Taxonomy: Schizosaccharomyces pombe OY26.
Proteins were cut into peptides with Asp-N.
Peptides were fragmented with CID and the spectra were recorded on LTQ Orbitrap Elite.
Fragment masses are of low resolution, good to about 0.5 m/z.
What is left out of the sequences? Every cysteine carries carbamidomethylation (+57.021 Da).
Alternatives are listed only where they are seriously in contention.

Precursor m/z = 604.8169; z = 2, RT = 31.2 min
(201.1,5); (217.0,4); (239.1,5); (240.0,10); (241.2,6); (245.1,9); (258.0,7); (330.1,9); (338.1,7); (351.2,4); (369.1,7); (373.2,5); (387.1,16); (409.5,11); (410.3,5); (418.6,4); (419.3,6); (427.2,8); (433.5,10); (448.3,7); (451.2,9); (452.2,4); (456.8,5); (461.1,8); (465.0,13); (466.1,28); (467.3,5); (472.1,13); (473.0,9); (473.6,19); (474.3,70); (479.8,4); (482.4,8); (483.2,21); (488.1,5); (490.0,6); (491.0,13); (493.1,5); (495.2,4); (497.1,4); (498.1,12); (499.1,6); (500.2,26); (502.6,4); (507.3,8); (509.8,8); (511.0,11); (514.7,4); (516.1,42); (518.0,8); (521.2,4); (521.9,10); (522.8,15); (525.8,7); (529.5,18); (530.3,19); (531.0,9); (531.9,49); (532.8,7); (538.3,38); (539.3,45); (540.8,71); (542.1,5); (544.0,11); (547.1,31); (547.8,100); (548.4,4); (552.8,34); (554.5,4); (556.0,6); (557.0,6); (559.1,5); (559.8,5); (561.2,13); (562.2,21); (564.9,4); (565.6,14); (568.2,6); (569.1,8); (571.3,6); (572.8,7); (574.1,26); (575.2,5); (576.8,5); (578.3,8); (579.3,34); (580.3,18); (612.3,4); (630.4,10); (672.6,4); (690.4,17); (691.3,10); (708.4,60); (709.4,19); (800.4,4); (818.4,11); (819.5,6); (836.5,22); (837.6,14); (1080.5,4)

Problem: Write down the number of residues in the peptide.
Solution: Peptide length = 9 residues.

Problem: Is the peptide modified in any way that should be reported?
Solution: No modifications to list.

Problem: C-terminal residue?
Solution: K = lysine.

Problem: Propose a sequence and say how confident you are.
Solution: {"DEQKELYRK": "99%"}

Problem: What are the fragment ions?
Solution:
217.0  a_2
245.1  b_2
373.2  b_3
448.3  y_3-H2O
466.1  y_3
483.2  b_4-H2O
531.9  b_8++
547.8  y_8++
579.3  y_4
612.3  b_5-H2O
630.4  b_5
690.4  y_5-H2O
708.4  y_5
709.4  y_5 isotope
818.4  y_6-H2O
836.5  y_6
837.6  y_6 isotope

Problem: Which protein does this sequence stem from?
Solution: Squalene synthase (erg9, P36596), residues 410 to 418.

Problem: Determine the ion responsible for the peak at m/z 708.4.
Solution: The peak at m/z 708.4 is y_5: the last 5 residues (ELYRK), charge 1+.